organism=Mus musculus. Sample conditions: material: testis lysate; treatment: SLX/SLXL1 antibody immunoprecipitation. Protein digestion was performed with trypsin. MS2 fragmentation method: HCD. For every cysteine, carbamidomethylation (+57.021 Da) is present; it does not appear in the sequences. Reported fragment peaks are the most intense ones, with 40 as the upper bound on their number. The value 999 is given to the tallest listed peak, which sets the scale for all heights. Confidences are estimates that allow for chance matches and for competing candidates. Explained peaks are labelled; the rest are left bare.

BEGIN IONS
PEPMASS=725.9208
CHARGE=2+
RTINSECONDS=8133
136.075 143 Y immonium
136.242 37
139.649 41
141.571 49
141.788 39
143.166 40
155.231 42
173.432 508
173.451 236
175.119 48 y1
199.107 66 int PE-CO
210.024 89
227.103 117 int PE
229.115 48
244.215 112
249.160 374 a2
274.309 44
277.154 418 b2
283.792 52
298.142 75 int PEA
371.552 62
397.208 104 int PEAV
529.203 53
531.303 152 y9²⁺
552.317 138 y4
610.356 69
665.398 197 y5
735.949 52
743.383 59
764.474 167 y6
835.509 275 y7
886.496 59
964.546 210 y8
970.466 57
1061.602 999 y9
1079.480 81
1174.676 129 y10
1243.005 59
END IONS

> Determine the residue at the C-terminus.
Arginine, i.e. R.

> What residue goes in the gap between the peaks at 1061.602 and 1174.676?
The spacing of 113.074 matches leucine or isoleucine (L/I), whose residue mass is 113.084.

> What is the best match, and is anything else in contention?
YLLPEAVITYIR
ID confidence: 99%
Lower-ranked matches: none

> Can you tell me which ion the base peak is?
The peak at m/z 1061.602 is assigned to y9, which represents the last 9 residues (PEAVITYIR), charge 1+.

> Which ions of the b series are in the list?
b2.